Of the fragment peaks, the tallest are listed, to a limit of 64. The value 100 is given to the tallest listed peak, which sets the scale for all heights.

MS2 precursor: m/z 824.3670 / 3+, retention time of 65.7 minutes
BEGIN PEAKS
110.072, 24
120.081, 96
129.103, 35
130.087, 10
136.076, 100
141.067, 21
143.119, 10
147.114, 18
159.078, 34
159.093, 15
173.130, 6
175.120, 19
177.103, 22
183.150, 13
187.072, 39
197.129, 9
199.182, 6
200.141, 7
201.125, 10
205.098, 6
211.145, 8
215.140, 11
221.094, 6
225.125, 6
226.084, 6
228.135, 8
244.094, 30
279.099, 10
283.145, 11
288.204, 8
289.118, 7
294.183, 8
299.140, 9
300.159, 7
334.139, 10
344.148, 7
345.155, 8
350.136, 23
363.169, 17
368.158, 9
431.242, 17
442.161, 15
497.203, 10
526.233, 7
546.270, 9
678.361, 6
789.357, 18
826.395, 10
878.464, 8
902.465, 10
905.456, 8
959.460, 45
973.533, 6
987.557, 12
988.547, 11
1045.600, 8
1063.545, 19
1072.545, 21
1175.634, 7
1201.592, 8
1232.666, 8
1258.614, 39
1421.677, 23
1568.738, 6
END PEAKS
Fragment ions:
mz,ion
110.072,imm. H
120.081,imm. F
129.103,y1-H2O
130.087,y1-NH3
136.076,imm. Y
147.114,y1
159.078,a2
177.103,internal GF-CO
187.072,b2
200.141,internal LN-CO
205.098,internal GF
221.094,internal YG
226.084,b3-H2O
228.135,internal LN
244.094,b3
279.099,internal YD
294.183,y2
300.159,internal GEL
334.139,internal EGF
350.136,internal YDA
431.242,y3
442.161,internal YYD
497.203,internal EGFY
546.270,y4
789.357,y6
959.460,y8
1072.545,y9
1201.592,y10
1258.614,y11
1421.677,y12
1568.738,y13
Interpretation: GEGFYYDAFYGELGLNEDHFK (0.99)
Formula: C116H151N25O36
Calculated monoisotopic mass: 2470.0754 Da
Explained intensity: 68%
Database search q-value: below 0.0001

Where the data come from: Proteins were digested with trypsin. The fragmentation method was HCD.